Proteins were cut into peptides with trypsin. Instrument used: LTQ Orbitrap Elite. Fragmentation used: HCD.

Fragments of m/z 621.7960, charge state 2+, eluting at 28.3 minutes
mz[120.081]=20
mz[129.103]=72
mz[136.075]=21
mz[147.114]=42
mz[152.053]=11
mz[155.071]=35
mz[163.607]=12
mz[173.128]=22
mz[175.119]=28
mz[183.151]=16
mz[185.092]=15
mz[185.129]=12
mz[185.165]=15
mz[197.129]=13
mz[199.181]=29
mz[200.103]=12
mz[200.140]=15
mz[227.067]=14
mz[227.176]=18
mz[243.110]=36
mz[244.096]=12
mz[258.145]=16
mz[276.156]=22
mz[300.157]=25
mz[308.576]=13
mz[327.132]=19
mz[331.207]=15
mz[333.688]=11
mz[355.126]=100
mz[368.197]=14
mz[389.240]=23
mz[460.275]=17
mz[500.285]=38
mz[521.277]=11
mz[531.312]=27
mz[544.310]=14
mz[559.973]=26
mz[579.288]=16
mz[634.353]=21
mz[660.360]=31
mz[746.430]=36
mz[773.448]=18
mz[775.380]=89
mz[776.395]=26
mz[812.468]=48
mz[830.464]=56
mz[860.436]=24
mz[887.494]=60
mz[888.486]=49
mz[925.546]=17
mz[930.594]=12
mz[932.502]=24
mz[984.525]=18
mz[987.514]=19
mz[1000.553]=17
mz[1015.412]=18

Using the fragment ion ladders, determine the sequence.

The 2+ precursor at m/z 621.7960 corresponds to a neutral mass of 1241.577 Da.

y series, reading in from the C-terminus, initial value water plus a proton (19.018):
y1 147.114: +128.096 = K
y2 276.156: +129.042 = E
y3 389.240: +113.084 = L/I
y4 460.275: +71.035 = A
y5 531.312: +71.037 = A
y6 660.360: +129.048 = E
y7 775.380: +115.020 = D
What is left from the last y ion to MH+: 467.20 = residues not identified by this step

From a start of one proton (1.007), the b ions read from the N-terminal end:
b? 227.067: +226.060 = residues not identified by this step
b? 355.126: +128.059 = Q

Given the precursor mass, the b ion at 355.126 and the y ion at 775.380 break bonds that are 113.09 apart: L/I

What the steps support is {226.060}QLDEAALEK; they leave the rest open. Read L as L or I.

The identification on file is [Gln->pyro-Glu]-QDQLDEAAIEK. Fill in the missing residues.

226.060 Da is [Gln->pyro-Glu]-QD, whose residues add up to 226.059.
The peptide's calculated mass is 1241.578 Da.

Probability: 0.99
Peak identities: 147.114 is y1, 276.156 is y2, 389.240 is y3, 460.275 is y4, 531.312 is y5, 660.360 is y6, 775.380 is y7, 227.067 is b2, 355.126 is b3, 129.103 is y1-H2O, 258.145 is y2-H2O, 327.132 is a3